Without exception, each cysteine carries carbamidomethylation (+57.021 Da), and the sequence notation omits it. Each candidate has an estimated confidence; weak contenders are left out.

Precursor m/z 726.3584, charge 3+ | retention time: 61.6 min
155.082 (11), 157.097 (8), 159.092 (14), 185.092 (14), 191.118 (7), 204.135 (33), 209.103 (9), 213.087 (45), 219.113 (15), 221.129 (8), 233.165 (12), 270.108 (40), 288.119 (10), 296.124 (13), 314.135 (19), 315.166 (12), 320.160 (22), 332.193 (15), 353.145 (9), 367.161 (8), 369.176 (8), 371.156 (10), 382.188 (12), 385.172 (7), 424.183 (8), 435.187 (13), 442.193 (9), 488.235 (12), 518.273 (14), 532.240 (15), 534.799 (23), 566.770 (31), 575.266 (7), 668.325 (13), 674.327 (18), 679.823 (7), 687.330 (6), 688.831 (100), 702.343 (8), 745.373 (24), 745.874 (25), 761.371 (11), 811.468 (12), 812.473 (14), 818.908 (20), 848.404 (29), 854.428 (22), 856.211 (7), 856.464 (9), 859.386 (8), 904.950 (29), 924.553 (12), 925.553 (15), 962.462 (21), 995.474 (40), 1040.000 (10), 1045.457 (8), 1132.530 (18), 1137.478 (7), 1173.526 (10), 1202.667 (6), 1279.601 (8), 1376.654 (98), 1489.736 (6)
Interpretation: VGPDTAFIPFHFSGWWQGK (0.99)
Formula: C107H141N25O25
Precursor error: +0.1 ppm
Explained intensity: 78%
Backbone bonds with an ion: 15 of 18
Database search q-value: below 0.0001
Protein match: Formate dehydrogenase alpha subunit (Fe4S4 domain) (fdhA1, Q0K7K8)
Peaks accounted for: 688.831 = y11²⁺; 1376.654 = y11; 213.087 = int(PD); 270.108 = int(GPD); 995.474 = y8; 204.135 = y2; 566.770 = y9²⁺; 904.950 = y15²⁺; 848.404 = y7; 745.874 = y12²⁺ 13C; 745.373 = y12²⁺; 854.428 = y14²⁺; 320.160 = int(TAF); 962.462 = y16²⁺; 818.908 = y13²⁺; 314.135 = int(PDT); 674.327 = y17³⁺; 1132.530 = y9; 332.193 = y3; 532.240 = int(PDTAF); 219.113 = int(AF); 518.273 = y4; 185.092 = int(PD-CO); 159.092 = Imm-W; 296.124 = int(PDT-H2O); 435.187 = int(DTAF); 315.166 = y3-NH3; 382.188 = int(PFH); 761.371 = y6; 155.082 = int(GP); 288.119 = int(DTA); 371.156 = int(GPDT); 1279.601 = y10; 369.176 = b4; 157.097 = b2; 385.172 = int(PDTA); 191.118 = int(AF-CO); 679.823 = y11-H2O²⁺; 687.330 = y5-NH3; 1489.736 = y12
Probably co-isolated: ELRDIIAILGM(ox)DELSPEDK, 3+, precursor 725.04. Ions: 488.235 = y4; 575.266 = y5; 811.468 = b7; 924.553 = b8

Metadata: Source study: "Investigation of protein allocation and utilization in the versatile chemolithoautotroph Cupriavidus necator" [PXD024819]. Sample: Cupriavidus necator H16. Sample details: strain: H16 (DSM 428); genome: GCA_000009285.2; material: whole cells; setting: chemostat steady state; medium: minimal medium, ammonium limitation (fructose carbon source); dilution rate: 0.20 per hour. The digest was prepared with trypsin. Recorded with HCD fragmentation (instrument: Q Exactive HF).